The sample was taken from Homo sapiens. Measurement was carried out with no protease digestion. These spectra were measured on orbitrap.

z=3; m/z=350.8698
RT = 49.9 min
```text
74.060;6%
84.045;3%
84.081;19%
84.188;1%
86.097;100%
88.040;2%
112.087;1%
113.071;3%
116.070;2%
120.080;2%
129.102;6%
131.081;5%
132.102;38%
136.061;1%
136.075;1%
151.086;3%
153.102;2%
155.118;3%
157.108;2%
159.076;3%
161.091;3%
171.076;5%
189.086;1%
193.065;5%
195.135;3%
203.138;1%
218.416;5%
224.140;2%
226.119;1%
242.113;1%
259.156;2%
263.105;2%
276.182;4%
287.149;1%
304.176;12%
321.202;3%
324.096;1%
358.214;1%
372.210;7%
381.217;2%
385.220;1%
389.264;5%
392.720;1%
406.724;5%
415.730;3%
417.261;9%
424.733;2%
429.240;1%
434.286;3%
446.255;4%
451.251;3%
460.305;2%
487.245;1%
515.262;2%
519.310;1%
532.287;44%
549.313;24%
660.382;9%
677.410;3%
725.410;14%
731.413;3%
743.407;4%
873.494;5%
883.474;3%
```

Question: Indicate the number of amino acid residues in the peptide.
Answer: It contains 9 residues.

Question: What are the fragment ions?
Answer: 74.060 -> imm. T | 84.081 -> imm. K-17 | 86.097 -> imm. L/I | 88.040 -> imm. D | 112.087 -> imm. R-17 | 120.080 -> imm. F | 131.081 -> internal SA-28 | 132.102 -> y1 | 159.076 -> internal SA | 161.091 -> internal TS-28 | 171.076 -> internal TS-18 | 189.086 -> internal TS | 203.138 -> y2 | 276.182 -> a2 | 287.149 -> b2-17 | 304.176 -> b2 | 372.210 -> b6-18^2 | 381.217 -> b6^2 | 389.264 -> a3 | 415.730 -> b7-18^2 | 417.261 -> b3 | 424.733 -> b7^2 | 451.251 -> b8-18^2 | 515.262 -> b4-17 | 519.310 -> y5 | 532.287 -> b4 | 660.382 -> b5

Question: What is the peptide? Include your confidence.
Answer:
1) RFIDKTSAL - near certain, 99%

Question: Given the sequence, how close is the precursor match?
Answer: Since the calculated m/z is 350.8696, the error works out to +0.6 ppm.